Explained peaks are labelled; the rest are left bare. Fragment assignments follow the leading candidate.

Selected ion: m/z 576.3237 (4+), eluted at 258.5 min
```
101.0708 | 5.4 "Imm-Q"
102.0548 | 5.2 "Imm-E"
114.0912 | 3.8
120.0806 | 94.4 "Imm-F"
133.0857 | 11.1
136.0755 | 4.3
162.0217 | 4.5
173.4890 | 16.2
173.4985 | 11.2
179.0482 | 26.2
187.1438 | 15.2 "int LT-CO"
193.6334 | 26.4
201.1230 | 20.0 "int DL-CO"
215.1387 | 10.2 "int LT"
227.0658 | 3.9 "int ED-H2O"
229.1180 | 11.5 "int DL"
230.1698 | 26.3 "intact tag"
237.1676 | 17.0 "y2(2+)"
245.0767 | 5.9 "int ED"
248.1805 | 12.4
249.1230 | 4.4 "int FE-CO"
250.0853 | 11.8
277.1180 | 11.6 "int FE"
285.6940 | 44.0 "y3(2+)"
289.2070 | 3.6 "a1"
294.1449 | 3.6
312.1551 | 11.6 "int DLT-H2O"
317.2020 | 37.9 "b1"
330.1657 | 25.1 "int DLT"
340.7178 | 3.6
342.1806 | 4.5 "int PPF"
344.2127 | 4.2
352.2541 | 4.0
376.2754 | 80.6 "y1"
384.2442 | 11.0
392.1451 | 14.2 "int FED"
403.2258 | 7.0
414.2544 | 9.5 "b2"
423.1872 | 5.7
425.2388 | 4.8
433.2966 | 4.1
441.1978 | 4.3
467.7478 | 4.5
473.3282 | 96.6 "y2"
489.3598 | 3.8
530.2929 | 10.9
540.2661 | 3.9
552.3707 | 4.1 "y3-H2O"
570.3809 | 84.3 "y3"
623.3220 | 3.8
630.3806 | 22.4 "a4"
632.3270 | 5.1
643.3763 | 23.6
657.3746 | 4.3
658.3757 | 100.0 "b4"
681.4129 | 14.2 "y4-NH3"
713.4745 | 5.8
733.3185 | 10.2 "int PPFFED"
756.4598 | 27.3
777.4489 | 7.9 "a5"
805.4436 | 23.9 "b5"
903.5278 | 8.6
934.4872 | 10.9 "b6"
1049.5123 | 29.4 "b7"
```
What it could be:
1. [TMT6plex]-SPPFFEDLTLDLQPPK[TMT6plex], very strong
Elemental formula: C103[13C]8H170N20[15N]2O30; Precursor error: -0.2 ppm; Explained intensity: 75%; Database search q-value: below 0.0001; Protein match: Cytoplasmic aconitate hydratase (ACO1, A0A0B8RTY4); Residues: 645-660; Organism: Sus scrofa; Precursor neutral mass: 2301.266 Da

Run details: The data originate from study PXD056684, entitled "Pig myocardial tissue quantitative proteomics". Species: Sus scrofa domesticus. Digestion of the proteins employed trypsin. Instrument = Orbitrap Fusion; fragmentation = HCD.